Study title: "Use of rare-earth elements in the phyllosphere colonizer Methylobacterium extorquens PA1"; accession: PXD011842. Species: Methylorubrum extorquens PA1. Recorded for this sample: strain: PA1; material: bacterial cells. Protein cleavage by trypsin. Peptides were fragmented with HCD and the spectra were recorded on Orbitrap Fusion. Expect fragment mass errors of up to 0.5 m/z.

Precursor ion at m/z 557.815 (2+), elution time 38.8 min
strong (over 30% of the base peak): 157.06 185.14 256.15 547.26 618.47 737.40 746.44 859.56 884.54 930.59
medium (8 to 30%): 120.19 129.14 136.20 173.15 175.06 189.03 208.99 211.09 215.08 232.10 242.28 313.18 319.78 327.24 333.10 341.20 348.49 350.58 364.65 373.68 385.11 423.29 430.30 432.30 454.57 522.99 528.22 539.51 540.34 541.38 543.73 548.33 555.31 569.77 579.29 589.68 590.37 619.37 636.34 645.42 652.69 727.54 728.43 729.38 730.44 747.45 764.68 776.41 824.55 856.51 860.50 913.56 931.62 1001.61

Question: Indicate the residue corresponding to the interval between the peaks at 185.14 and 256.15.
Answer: Taking the difference yields 71.01, in agreement with alanine (A), residue mass 71.04.

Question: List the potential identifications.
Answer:
- IAALQADVASR, probability 0.99

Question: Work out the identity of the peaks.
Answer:
a2+ or y1-H2O+: 157.06
y1+: 175.06
b2+: 185.14
b3+: 256.15
y3+: 333.10
y8++: 430.30
y4+: 432.30
y5+: 547.26
y5+ isotope: 548.33
y6+: 618.47
y6+ isotope: 619.37
y7-H2O+: 728.43
y7-NH3+: 729.38
y7+: 746.44
y7+ isotope: 747.45
y8+: 859.56
y8+ isotope: 860.50
y9-NH3+: 913.56
y9+: 930.59
y9+ isotope: 931.62
y10+: 1001.61

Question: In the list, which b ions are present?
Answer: b2 and b3.

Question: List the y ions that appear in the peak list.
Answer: y1, y3, y4, y5, y6, y7, y8, y9 and y10.

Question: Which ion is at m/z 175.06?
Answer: It is y1+ at m/z 175.06: the last residue (R), charge 1+.